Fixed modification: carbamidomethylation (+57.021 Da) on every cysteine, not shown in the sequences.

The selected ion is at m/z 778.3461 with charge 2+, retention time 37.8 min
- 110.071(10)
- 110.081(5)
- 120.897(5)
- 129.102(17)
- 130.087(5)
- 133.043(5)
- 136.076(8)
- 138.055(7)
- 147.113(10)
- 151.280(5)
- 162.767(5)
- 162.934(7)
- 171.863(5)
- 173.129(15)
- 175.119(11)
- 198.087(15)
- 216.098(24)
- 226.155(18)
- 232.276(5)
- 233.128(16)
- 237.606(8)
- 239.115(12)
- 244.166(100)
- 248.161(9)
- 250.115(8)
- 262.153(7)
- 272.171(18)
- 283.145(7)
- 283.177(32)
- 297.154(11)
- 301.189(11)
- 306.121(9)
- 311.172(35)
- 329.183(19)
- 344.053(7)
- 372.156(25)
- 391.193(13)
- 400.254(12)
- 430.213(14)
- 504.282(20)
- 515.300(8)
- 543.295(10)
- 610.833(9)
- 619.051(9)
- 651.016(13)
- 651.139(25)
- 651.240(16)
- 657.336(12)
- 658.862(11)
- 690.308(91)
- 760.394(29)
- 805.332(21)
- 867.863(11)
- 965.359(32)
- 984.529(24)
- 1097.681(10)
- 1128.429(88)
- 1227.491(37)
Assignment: GASIVYCDPSDESR - 99%
Modified residues: only the fixed ones; Chemical formula: C63H98N18O26S; Calculated monoisotopic mass: 1554.6620 Da; Error: +10.0 ppm; Intensity explained: 41%; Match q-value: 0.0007; Taxon: Mus musculus; Specificity: one end was not made by the enzyme
Identified fragments:
Imm-C(cam) 133.043
Imm-Y 136.076
y1 175.119
b3-H2O 198.087
b3 216.098
y2 262.153
a4 301.189
b4-H2O 311.172
b4 329.183
y3 391.193
y6 690.308
y7 805.332
y8 965.359
y9 1128.429
y10 1227.491

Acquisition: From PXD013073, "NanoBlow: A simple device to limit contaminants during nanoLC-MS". Material from Mus musculus was analysed. enzyme=trypsin. Fragment spectra were generated by HCD and measured on Q Exactive.